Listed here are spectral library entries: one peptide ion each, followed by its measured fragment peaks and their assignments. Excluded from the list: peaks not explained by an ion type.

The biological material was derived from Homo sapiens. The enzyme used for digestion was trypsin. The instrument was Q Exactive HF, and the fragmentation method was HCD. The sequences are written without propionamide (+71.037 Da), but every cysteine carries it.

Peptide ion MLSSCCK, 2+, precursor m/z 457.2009
84.081 25 imm(K-NH3)
86.097 21 imm(L/I)
101.108 3 imm(K)
104.053 58 imm(M)
129.102 10 y(1)-H2O
130.086 3 y(1)-NH3
147.113 5 y(1)
175.071 2 internal SS
217.137 100 a(2)
245.132 11 b(2)
303.149 2 y(2)-H2O
321.159 15 y(2)
495.207 9 y(3)
582.239 8 y(4)
669.269 46 y(5)
782.348 8 y(6)
ID confidence: almost certain